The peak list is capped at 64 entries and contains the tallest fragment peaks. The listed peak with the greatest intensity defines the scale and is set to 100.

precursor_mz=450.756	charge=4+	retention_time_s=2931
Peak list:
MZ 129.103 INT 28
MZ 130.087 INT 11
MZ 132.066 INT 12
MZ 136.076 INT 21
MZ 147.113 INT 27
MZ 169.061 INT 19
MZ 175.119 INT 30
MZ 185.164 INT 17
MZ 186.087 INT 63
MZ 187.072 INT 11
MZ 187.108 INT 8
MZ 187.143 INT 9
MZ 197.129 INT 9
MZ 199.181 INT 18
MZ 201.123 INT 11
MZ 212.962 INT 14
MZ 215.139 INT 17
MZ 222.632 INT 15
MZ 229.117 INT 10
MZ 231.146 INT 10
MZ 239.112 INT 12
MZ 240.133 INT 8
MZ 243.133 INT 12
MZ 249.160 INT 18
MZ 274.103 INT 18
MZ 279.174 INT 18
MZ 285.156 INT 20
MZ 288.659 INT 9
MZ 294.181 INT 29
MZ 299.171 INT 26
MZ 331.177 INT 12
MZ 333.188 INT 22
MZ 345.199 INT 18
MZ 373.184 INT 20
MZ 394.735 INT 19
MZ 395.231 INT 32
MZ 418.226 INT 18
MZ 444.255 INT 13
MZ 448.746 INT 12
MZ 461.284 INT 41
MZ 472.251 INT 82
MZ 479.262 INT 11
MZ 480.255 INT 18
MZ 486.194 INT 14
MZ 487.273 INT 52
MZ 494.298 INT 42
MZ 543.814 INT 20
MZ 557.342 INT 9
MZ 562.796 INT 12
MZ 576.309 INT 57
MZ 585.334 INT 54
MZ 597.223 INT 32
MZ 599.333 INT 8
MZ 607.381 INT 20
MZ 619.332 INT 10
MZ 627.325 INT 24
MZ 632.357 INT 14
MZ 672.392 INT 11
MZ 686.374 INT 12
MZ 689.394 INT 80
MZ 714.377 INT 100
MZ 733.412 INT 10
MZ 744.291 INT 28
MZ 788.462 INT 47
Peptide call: SREVLELGQVLDTGKR, probability 0.99
PTMs: none | Species: Bos taurus
Peak annotations:
mz,ion
175.119,y1+
461.284,y4+
231.146,y4++
576.309,y5+
288.659,y5++
689.394,y6+
345.199,y6++
788.462,y7+
394.735,y7++
487.273,y9++
543.814,y10++
373.184,b3+
472.251,b4+
585.334,b5+
714.377,b6+
444.255,y4-NH3+
222.632,y4-NH3++
599.333,y11-H2O++
557.342,a5+
186.087,int(GQ)
201.123,int(EV-CO)
215.139,int(LE-CO)
229.117,int(EV)
243.133,int(LE)
274.103,int(DTG)
285.156,int(GQV)
299.171,int(LGQ)

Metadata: Sample source (organism): Bos taurus. Sample details: strain: German Holstein; material: kidney cortex and medulla; medium: total mixed ration, 15% crude protein. The peptides result from digestion with trypsin. These spectra were measured on Q Exactive HF.